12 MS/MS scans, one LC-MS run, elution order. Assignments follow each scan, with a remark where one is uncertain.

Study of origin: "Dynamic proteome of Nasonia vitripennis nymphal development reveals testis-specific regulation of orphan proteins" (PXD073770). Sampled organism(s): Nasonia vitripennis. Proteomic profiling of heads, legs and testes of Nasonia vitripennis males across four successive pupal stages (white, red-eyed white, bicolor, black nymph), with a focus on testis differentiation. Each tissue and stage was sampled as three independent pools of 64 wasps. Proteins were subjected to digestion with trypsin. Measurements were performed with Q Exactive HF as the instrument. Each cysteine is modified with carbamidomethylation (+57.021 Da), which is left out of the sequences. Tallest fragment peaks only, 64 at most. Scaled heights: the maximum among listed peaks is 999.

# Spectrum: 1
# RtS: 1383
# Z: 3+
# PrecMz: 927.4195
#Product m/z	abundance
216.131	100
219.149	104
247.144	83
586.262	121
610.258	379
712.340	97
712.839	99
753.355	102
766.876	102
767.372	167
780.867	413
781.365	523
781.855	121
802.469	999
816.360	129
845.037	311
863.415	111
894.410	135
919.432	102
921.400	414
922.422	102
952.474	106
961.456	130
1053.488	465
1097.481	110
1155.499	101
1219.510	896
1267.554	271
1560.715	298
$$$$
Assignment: VFSHDVQRPNNEHPCALNNGGCEK picked at isotope +1
How sure: 55%
Other candidates: something unlisted, 45%
Identified fragments: 219.15 = a2, 247.14 = b2, 586.26 = b5, 610.26 = y11(2+), 712.34 = b12(2+), 712.84 = b12(2+) M+1, 780.87 = b13(2+), 781.37 = b13(2+) M+1, 845.04 = y22(3+), 921.40 = prec-17(3+), 952.47 = b8-17, 1097.48 = y19(2+), 1219.51 = y11, 1560.72 = b13

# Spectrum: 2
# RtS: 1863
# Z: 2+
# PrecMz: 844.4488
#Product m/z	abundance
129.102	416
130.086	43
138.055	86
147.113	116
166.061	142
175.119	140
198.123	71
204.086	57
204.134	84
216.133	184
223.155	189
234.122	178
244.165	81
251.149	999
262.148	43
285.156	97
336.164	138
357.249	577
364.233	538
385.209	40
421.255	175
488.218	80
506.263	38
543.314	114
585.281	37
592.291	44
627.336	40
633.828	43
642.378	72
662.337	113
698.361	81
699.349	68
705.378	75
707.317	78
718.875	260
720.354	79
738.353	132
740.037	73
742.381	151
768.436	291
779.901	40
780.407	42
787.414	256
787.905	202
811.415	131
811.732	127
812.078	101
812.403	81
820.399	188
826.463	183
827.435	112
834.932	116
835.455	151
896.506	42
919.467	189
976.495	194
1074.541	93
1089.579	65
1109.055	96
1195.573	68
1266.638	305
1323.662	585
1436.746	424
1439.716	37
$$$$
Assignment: LHLGPGSEQPPRVDGK picked at isotope +1
How sure: 99%
PTMs: none
Molecular formula: C73H119N23O23
Intensity explained: 53%
Identified fragments: 129.10 = y1-18, 130.09 = y1-17, 147.11 = y1, 204.13 = y2, 223.16 = a2, 251.15 = b2, 364.23 = b3, 421.26 = b4, 633.83 = y12(2+), 662.34 = y13(2+), 718.88 = y14(2+), 742.38 = b14(2+), 768.44 = y7, 787.41 = y15(2+), 834.93 = prec-18(2+), 896.51 = y8, 919.47 = b9, 1266.64 = y12, 1323.66 = y13, 1436.75 = y14

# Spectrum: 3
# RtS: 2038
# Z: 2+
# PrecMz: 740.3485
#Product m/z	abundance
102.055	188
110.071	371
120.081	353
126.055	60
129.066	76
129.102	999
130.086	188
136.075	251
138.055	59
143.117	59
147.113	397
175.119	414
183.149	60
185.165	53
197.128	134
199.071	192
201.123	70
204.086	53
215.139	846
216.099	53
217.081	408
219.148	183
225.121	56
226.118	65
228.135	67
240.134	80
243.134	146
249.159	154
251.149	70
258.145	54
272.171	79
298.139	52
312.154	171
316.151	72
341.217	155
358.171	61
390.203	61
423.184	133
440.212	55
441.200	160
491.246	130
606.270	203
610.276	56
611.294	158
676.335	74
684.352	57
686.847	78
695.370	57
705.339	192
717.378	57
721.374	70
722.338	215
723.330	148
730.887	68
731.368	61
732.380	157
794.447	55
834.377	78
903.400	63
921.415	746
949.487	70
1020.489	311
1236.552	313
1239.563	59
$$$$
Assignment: EISEVSEVDTNEK picked at isotope +1
How sure: 99%
PTMs: none
Molecular formula: C60H99N15O28
Intensity explained: 58%
Identified fragments: 102.06 = a1, 129.10 = y1-18, 130.09 = y1-17, 147.11 = y1, 199.07 = SE-18 internal, 201.12 = IS internal, 215.14 = a2, 216.10 = TN internal, 217.08 = SE internal, 225.12 = b2-18, 243.13 = b2, 258.15 = y2-18, 298.14 = SEV-18 internal, 312.15 = b3-18, 316.15 = SEV internal, 390.20 = y3, 441.20 = b4-18, 491.25 = y4, 606.27 = y5, 610.28 = y11-17(2+), 705.34 = y6, 834.38 = y7, 903.40 = y8-18, 921.42 = y8, 1020.49 = y9, 1236.55 = y11

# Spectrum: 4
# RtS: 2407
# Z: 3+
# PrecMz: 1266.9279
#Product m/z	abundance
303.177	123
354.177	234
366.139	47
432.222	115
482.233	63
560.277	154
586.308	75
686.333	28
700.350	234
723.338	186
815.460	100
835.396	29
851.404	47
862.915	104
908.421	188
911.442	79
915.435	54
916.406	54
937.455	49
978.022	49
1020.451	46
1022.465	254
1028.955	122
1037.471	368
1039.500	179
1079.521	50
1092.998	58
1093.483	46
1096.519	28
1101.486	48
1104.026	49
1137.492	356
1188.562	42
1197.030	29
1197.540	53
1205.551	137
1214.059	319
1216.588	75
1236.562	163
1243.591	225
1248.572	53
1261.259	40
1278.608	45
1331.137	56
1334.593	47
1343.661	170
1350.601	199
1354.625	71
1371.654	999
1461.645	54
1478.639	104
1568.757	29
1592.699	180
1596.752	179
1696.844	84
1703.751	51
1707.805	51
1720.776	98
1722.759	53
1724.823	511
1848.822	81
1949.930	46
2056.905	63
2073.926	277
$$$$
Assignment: GRPFQNPNQGFQPQQPQQQNQNVDNGQYQEQR picked at isotope +1
How sure: 99%
PTMs: none
Molecular formula: C159H237N55O55
Intensity explained: 87%
Taxon: Nasonia vitripennis
Identified fragments: 303.18 = y2, 354.18 = QPQ internal, 432.22 = y3, 482.23 = QPQQ internal, 560.28 = y4, 586.31 = b5, 686.33 = b12(2+), 700.35 = b6, 723.34 = y5, 851.40 = y6, 862.92 = b15(2+), 908.42 = y7, 911.44 = b8, 916.41 = y15-17(2+), 1022.47 = y8, 1028.96 = y17-17(2+), 1037.47 = y17(2+), 1039.50 = b9, 1093.00 = y18-17(2+), 1096.52 = b10, 1101.49 = y18(2+), 1137.49 = y9, 1205.55 = y20-17(2+), 1214.06 = y20(2+), 1236.56 = y10, 1243.59 = b11, 1331.14 = b23(2+), 1343.66 = a12, 1350.60 = y11, 1354.63 = b12-17, 1371.65 = b12, 1461.65 = y12-17, 1478.64 = y12, 1592.70 = y13, 1596.75 = b14, 1703.75 = y14-17, 1707.81 = b15-17, 1720.78 = y14, 1724.82 = b15, 1848.82 = y15, 1949.93 = b17, 2056.91 = y17-17, 2073.93 = y17

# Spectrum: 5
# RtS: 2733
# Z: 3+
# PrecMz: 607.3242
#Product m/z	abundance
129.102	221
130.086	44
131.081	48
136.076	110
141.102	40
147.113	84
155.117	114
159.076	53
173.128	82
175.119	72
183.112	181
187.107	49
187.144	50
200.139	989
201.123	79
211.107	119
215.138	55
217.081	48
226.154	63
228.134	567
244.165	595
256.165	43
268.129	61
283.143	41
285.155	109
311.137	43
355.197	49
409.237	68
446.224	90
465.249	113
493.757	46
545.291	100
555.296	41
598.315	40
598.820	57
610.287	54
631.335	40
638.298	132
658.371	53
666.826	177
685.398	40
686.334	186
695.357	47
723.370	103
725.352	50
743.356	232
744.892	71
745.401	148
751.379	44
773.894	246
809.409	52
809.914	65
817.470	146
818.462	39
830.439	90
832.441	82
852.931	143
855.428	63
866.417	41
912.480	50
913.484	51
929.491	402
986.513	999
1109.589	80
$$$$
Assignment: LSEVEGAHQLLEEHVK picked at isotope +2
How sure: 85%
Other candidates: SAITILQESNRDEVSR picked at isotope +2, 5%
PTMs: none
Molecular formula: C79H128N22O27
Intensity explained: 17%
Identified fragments (best match): 129.10 = y1-18, 130.09 = y1-17, 147.11 = y1, 173.13 = a2, 183.11 = b2-18, 201.12 = b2, 686.33 = b7, 695.36 = y12(2+), 744.89 = y13(2+), 745.40 = y13(2+) M+1, 809.41 = y14(2+), 809.91 = y14(2+) M+1, 852.93 = y15(2+)

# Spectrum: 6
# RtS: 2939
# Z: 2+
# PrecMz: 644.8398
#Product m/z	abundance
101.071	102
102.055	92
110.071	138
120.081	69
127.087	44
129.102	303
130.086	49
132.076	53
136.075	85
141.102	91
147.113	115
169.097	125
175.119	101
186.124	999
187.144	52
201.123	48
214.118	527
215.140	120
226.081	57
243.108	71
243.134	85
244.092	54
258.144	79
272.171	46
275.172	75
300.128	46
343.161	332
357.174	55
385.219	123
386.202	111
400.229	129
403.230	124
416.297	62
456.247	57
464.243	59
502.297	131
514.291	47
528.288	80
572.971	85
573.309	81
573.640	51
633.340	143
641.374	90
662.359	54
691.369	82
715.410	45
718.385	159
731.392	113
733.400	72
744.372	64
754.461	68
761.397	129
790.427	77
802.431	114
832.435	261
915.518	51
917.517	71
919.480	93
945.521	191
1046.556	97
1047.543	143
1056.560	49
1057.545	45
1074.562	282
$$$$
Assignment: NVELAQMVQQK picked at isotope +1
How sure: 99%
PTMs: none
Molecular formula: C54H94N16O18S
Intensity explained: 59%
Taxon: Nasonia vitripennis
Identified fragments: 101.07 = Q immonium, 102.06 = E immonium, 129.10 = y1-18, 130.09 = y1-17, 147.11 = y1, 186.12 = a2, 214.12 = b2, 215.14 = EL-28 internal, 243.13 = EL internal, 258.14 = y2-17, 275.17 = y2, 343.16 = b3, 385.22 = y3-18, 386.20 = y3-17, 403.23 = y3, 456.25 = b4, 502.30 = y4, 633.34 = y5, 744.37 = y6-17, 761.40 = y6, 832.44 = y7, 945.52 = y8, 1056.56 = y9-18, 1074.56 = y9

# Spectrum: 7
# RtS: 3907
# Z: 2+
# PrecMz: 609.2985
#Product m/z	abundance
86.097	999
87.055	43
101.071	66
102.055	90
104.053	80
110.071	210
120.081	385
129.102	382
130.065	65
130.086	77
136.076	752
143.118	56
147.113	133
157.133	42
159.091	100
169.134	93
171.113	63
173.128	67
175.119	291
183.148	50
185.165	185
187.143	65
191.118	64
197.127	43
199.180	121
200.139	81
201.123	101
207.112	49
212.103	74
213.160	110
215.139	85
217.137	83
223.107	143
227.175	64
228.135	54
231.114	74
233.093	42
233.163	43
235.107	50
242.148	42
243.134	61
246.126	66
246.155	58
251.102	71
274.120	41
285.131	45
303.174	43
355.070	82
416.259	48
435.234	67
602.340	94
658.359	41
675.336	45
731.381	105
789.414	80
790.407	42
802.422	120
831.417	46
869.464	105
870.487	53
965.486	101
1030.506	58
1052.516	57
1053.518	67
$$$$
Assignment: YSYAEWLQR picked at isotope +2
How sure: 99%
PTMs: none
Molecular formula: C57H78N14O16
Intensity explained: 46%
Identified fragments: 86.10 = L/I immonium, 101.07 = Q immonium, 102.06 = E immonium, 136.08 = Y immonium, 159.09 = W immonium, 175.12 = y1, 207.11 = YA-28 internal, 223.11 = a2, 233.09 = b2-18, 235.11 = YA internal, 242.15 = LQ internal, 251.10 = b2, 303.17 = y2, 416.26 = y3, 602.34 = y4, 731.38 = y5, 802.42 = y6, 965.49 = y7, 1052.52 = y8, 1053.52 = y8 M+1

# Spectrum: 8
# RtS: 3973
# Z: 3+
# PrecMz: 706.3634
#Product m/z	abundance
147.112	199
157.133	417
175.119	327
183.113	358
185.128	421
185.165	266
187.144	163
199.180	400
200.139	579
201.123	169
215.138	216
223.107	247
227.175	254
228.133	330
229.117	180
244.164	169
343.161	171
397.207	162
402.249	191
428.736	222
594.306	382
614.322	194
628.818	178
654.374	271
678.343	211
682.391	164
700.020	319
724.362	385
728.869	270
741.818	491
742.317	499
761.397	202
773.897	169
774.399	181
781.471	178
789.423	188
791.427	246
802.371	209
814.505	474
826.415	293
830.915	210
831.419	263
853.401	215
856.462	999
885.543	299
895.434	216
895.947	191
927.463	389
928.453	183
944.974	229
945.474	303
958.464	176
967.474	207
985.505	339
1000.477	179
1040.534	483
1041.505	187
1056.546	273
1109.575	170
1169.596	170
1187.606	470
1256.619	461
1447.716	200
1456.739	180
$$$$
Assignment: QVVENVSDFLEPNKDLNR picked at isotope +1
How sure: 99%
PTMs: none
Molecular formula: C91H146N26O32
Intensity explained: 35%
Taxon: Nasonia vitripennis
Identified fragments: 175.12 = y1, 200.14 = a2, 228.13 = b2, 343.16 = VEN internal, 402.25 = y3, 428.74 = y7(2+), 614.32 = y10-18(2+), 700.02 = prec-18(3+), 724.36 = y12(2+), 773.90 = y13(2+), 774.40 = y13(2+) M+1, 830.92 = y14(2+), 831.42 = y14(2+) M+1, 853.40 = b8-18, 856.46 = y7, 895.43 = y15(2+), 944.97 = y16(2+), 945.47 = y16(2+) M+1, 985.51 = y8, 1000.48 = b9-18, 1447.72 = y12

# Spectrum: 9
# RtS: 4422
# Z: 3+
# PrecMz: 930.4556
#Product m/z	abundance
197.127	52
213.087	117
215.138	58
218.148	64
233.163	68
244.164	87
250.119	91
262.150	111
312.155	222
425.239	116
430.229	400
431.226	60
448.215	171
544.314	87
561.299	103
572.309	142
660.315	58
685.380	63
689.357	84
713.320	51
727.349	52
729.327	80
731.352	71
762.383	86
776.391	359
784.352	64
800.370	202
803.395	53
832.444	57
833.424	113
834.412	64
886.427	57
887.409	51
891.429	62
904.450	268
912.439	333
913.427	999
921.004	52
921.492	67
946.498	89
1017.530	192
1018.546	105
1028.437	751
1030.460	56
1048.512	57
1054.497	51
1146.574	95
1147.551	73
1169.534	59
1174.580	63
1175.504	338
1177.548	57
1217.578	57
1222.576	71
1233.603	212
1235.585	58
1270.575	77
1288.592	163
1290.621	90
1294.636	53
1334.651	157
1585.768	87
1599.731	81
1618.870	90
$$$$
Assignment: NYQDKLALTENYTSELQSQLGESR picked at isotope +2
How sure: 99%
PTMs: none
Molecular formula: C118H187N33O45
Intensity explained: 28%
Identified fragments: 250.12 = a2, 262.15 = y2, 448.22 = y4, 561.30 = y5, 689.36 = y6, 727.35 = b12(2+), 762.38 = b6, 776.39 = y7, 833.42 = b7, 886.43 = y8-18, 887.41 = y8-17, 904.45 = y8, 946.50 = b8, 1017.53 = y9, 1146.57 = y10, 1233.60 = y11, 1290.62 = b11, 1334.65 = y12

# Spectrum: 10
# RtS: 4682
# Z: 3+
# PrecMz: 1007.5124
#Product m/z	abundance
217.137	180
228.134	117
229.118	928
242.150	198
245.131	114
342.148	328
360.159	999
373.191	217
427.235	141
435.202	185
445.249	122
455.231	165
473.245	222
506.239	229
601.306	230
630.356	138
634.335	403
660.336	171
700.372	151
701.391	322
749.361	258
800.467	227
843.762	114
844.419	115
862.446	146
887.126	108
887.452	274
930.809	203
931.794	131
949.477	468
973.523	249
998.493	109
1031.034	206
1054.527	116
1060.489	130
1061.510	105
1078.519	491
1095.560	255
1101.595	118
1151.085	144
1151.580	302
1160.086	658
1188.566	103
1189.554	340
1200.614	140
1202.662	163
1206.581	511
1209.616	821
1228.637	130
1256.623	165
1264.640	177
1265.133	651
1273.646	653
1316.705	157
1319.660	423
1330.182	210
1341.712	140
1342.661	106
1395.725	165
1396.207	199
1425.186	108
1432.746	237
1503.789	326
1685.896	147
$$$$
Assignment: EVMIQVEEDSKNIALLQESLDKACQK picked at isotope +2
How sure: 99%
PTMs: only the fixed ones
Molecular formula: C127H216N34O46S2
Intensity explained: 80%
Taxon: Nasonia vitripennis
Identified fragments: 217.14 = MI-28 internal, 228.13 = QV internal, 229.12 = b2, 242.15 = IQ internal, 245.13 = MI internal, 342.15 = b3-18, 360.16 = b3, 373.19 = MIQ internal, 435.20 = y3, 445.25 = a4, 455.23 = b4-18, 473.25 = b4, 506.24 = y4, 601.31 = b5, 634.34 = y5, 660.34 = y11(2+), 700.37 = b6, 749.36 = y6, 862.45 = y7, 887.13 = y23(3+), 887.45 = y23(3+) M+1, 930.81 = y24(3+), 949.48 = y8, 973.52 = y17(2+), 1031.03 = y18(2+), 1078.52 = y9, 1095.56 = y19(2+), 1151.09 = y20-18(2+), 1151.58 = y20-17(2+), 1160.09 = y20(2+), 1188.57 = y10-18, 1189.55 = y10-17, 1200.61 = y21-18(2+), 1206.58 = y10, 1209.62 = y21(2+), 1264.64 = y22-18(2+), 1265.13 = y22-17(2+), 1273.65 = y22(2+), 1319.66 = y11, 1330.18 = y23(2+), 1432.75 = y12, 1503.79 = y13

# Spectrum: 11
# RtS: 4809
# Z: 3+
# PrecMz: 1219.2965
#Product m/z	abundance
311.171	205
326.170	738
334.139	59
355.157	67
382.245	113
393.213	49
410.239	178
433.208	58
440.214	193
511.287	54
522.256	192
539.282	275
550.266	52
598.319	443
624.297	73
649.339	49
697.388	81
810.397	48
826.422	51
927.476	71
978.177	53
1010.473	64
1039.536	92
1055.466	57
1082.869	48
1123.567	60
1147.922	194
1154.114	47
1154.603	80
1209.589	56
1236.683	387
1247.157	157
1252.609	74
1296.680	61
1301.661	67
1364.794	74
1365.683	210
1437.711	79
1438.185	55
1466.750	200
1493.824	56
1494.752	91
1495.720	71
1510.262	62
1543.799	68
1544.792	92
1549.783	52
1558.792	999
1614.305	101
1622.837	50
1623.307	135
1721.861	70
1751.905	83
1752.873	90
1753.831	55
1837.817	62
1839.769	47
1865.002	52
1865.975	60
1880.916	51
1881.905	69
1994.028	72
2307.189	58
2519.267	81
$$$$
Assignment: VNPVEPSPNEVSVAEIEIEEEKPVLTEVPQEPK picked at isotope +1
How sure: 99%
PTMs: none
Molecular formula: C161H260N38O58
Intensity explained: 71%
Identified fragments: 311.17 = b3, 326.17 = PVE internal, 382.25 = a4, 393.21 = b4-17, 410.24 = b4, 440.21 = NPVE internal, 511.29 = a5, 522.26 = b5-17, 539.28 = b5, 598.32 = y5, 624.30 = PSPNEV internal, 697.39 = y6, 826.42 = y7, 927.48 = y8, 1147.92 = y31(3+), 1154.11 = y20(2+), 1236.68 = y11, 1247.16 = y22(2+), 1296.68 = y23(2+), 1364.79 = y12, 1466.75 = y26(2+), 1493.82 = y13, 1510.26 = y27(2+), 1549.78 = y28-18(2+), 1558.79 = y28(2+), 1614.31 = y29-18(2+), 1622.84 = y14, 1623.31 = y29(2+), 1751.91 = y15, 1865.00 = y16, 1994.03 = y17, 2307.19 = y20

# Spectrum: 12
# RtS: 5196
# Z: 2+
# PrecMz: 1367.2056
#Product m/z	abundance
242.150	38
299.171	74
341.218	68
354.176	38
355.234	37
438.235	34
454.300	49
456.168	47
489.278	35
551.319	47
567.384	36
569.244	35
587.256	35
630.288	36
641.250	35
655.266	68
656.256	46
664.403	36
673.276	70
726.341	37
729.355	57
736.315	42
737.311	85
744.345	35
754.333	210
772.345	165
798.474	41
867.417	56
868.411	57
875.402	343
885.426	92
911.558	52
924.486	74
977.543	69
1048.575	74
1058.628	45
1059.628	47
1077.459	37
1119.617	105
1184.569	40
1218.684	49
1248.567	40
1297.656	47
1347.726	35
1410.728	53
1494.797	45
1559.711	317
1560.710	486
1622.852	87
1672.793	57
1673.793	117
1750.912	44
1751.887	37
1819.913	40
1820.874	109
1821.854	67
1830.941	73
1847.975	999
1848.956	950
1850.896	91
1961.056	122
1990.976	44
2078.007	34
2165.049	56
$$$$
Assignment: NAIDDGSVIPGAGAFEVAANQALLQYK picked at isotope +1
How sure: 99%
PTMs: none
Molecular formula: C121H190N32O40
Intensity explained: 44%
Taxon: Nasonia vitripennis
Identified fragments: 242.15 = LQ internal, 299.17 = b3, 354.18 = PGAGA internal, 355.23 = LLQ internal, 438.24 = y3, 551.32 = y4, 655.27 = b7-18, 656.26 = b7-17, 664.40 = y5, 673.28 = b7, 754.33 = b8-18, 772.35 = b8, 867.42 = b9-18, 868.41 = b9-17, 885.43 = b9, 924.49 = y18(2+), 977.54 = y8, 1048.58 = y9, 1119.62 = y10, 1218.68 = y11, 1347.73 = y12, 1494.80 = y13, 1622.85 = y15, 1750.91 = y17, 1830.94 = y18-17, 1847.98 = y18, 1961.06 = y19, 2165.05 = b23-17